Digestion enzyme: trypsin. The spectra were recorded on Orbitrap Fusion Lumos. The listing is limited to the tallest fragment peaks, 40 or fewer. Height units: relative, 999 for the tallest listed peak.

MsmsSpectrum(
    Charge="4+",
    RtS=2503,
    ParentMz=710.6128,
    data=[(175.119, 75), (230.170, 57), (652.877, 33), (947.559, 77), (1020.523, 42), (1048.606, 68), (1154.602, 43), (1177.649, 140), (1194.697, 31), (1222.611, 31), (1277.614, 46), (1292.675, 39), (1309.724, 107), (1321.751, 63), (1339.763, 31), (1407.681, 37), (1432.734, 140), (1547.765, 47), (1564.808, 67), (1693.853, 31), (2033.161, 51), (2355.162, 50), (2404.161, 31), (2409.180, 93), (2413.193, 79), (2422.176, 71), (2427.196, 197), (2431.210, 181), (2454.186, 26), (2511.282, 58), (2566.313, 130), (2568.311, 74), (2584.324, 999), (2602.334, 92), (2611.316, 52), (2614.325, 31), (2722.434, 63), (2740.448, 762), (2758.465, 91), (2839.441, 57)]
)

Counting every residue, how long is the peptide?
Peptide length = 16 residues.

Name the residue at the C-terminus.
That is arginine (R).

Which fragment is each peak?
175.12 y1 | 947.56 y5 | 1048.61 y6 | 1154.60 y15-H3PO4^2 | 1177.65 y7 | 1194.70 b5 | 1292.68 y8 | 1309.72 b6 | 1432.73 y10-H3PO4 | 1547.77 b8 | 1564.81 b9-H3PO4 | 1693.85 b10-H3PO4 | 2839.44 prec

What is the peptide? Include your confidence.
(+304.21)-EK(+304.21)AQEDAS(+79.97)DETPK(+304.21)QDR (0.99)